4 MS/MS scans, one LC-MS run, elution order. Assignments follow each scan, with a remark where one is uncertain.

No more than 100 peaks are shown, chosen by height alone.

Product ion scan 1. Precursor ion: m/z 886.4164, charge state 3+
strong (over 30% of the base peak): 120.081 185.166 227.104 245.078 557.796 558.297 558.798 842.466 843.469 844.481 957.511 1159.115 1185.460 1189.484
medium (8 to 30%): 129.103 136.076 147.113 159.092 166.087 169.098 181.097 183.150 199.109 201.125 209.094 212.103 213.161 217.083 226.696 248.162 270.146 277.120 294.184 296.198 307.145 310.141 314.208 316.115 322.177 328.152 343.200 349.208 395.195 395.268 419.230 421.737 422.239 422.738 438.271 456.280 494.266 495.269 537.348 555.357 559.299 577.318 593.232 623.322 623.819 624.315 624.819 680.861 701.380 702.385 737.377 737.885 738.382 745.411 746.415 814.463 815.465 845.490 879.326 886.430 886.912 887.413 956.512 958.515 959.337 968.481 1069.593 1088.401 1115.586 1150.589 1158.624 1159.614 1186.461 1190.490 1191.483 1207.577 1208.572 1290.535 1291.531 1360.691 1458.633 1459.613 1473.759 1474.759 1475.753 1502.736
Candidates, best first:
1. IVTVAAISQDSNPATPNVSTNMEEF plus a sodium ion in place of a proton (+21.982 Da), site not determined	0.40
Assignments: 166.087 y1; 879.326 y7; 1189.484 y10; 1290.535 y11; 1458.633 y13; 213.161 b2; 314.208 b3; 555.357 b6; 277.120 y2-H2O; 296.198 b3-H2O; 395.268 b4-H2O; 537.348 b6-H2O; 185.166 a2; 120.081 imm F; 1190.490 y10 iso1; 1291.531 y11 iso1

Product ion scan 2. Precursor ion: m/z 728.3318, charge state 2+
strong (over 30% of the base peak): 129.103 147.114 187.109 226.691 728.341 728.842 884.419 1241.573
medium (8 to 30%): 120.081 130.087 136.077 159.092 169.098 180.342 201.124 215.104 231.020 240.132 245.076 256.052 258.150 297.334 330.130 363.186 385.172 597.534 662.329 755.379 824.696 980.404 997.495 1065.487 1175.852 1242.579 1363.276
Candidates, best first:
1. DVDEIEAWISEK, carrying a sodium ion in place of a proton (+21.982 Da) at an undetermined site	0.90
Assignments: 147.114 y1; 385.172 y3; 755.379 y6; 884.419 y7; 997.495 y8; 1241.573 y10; 215.104 b2; 330.130 b3; 129.103 y1-H2O; 130.087 y1-NH3; 187.109 a2; 728.341 precursor²⁺; 201.124 internal IS; 159.092 imm W; 728.842 precursor²⁺ iso1; 1242.579 y10 iso1

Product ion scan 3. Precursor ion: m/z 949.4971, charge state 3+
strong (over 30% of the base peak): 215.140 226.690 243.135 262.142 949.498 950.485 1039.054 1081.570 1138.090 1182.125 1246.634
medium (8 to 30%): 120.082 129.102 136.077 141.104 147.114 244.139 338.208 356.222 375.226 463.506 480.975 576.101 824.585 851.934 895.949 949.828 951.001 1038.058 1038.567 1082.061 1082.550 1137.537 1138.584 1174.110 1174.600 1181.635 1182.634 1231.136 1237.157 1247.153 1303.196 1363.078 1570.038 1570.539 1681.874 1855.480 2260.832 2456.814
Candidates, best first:
1. ELLESISPALLSYLQEHAQEVVLDK with a sodium ion in place of a proton (+21.982 Da) (unlocalised)	0.40
Assignments: 147.114 y1; 262.142 y2; 375.226 y3; 1038.058 y18²⁺; 1081.570 y19²⁺; 1138.090 y20²⁺; 1181.635 y21²⁺; 243.135 b2; 356.222 b3; 129.102 y1-H2O; 1237.157 y22-H2O²⁺; 338.208 b3-H2O; 215.140 a2; 136.077 imm Y; 244.139 b2 iso1; 1038.567 y18²⁺ iso1; 1138.584 y20²⁺ iso1

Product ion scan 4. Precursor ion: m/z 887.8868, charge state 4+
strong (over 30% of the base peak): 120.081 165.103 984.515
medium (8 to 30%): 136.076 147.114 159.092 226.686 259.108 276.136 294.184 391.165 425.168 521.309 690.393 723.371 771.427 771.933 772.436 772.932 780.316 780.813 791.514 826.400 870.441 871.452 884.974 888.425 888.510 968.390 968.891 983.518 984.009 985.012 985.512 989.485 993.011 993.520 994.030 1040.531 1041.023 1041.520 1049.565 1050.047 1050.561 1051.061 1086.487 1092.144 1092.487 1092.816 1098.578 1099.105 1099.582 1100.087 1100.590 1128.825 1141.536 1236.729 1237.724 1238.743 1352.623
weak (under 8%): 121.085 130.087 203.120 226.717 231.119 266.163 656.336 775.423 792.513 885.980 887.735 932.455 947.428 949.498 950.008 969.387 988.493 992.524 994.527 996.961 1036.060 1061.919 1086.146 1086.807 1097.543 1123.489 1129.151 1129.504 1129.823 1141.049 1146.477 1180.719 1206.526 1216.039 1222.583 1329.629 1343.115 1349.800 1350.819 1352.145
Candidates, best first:
1. FQDMMGHGSDYSLSEVLWVC[Carbamidomethyl]ANLFSDVQFK + a calcium ion in place of two protons (+37.947 Da) (site open)	0.40
Assignments: 147.114 y1; 294.184 y2; 521.309 y4; 723.371 y6; 870.441 y7; 983.518 y8; 996.961 y16²⁺; 276.136 b2; 391.165 b3; 968.390 b17²⁺; 130.087 y1-NH3; 1343.115 y23-NH3²⁺; 259.108 b2-NH3; 120.081 imm F; 136.076 imm Y; 159.092 imm W; 121.085 imm F iso1; 968.891 b17²⁺ iso1; 969.387 b17²⁺ iso2

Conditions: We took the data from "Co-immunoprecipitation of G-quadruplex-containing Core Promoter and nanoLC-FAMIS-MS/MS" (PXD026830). Organism of origin: Homo sapiens. Sample conditions: strain: HEK293T; material: nuclear extract; extract: pull-down with biotinylated G4-containing core promoter DNA; treatment: vehicle (DMSO). Proteins were digested with trypsin. Which instrument and fragmentation? Orbitrap Exploris 480 and HCD.